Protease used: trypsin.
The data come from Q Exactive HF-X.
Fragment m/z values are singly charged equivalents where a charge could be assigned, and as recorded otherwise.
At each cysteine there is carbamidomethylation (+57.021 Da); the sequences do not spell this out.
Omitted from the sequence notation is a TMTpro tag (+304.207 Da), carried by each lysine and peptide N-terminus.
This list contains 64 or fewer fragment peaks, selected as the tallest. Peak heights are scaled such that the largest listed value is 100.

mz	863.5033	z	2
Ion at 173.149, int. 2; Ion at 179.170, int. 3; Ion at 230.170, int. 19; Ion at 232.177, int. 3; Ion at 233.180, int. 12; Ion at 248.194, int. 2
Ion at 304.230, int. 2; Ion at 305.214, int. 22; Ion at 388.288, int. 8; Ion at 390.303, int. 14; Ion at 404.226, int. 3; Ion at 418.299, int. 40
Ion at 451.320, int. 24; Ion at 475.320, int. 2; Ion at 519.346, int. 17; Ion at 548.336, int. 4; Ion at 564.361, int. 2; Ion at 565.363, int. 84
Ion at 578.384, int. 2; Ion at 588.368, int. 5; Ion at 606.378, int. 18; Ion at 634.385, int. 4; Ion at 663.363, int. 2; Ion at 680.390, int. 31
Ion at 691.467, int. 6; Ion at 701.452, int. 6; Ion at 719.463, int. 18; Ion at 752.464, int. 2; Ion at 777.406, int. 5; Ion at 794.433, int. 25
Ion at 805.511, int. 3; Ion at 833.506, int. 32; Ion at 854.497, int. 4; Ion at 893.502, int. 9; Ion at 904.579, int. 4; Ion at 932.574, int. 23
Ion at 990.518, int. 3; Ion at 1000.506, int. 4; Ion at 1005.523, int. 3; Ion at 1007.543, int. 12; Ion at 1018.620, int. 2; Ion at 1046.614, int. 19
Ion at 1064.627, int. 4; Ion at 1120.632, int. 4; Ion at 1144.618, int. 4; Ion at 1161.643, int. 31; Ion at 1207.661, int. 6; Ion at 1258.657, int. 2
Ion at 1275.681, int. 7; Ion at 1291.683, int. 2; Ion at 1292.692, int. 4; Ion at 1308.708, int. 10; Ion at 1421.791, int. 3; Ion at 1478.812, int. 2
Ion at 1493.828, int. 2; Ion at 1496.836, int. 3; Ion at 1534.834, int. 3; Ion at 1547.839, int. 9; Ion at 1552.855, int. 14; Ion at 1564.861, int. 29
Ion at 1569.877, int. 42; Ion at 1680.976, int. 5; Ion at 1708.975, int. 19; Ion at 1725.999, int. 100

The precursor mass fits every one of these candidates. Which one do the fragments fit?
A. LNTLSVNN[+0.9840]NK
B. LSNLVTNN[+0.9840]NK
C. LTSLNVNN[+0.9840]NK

C.

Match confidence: confident
Marked peaks: 451.320 [y1], 565.363 [y2], 680.390 [y3], 794.433 [y4], 893.502 [y5], 1007.543 [y6], 1120.632 [y7], 1207.661 [y8], 1308.708 [y9], 418.299 [b1], 519.346 [b2], 606.378 [b3], 719.463 [b4], 833.506 [b5], 932.574 [b6], 1046.614 [b7], 1161.643 [b8], 1275.681 [b9], 548.336 [y2-NH3], 663.363 [y3-NH3], 777.406 [y4-NH3], 990.518 [y6-NH3], 1291.683 [y9-NH3], 588.368 [b3-H2O], 701.452 [b4-H2O], 1144.618 [b8-NH3], 1258.657 [b9-NH3], 390.303 [a1], 578.384 [a3], 691.467 [a4], 805.511 [a5], 904.579 [a6], 1018.620 [a7], 854.497 [p-H2O^2+], 1725.999 [p], 305.214 [intact tag]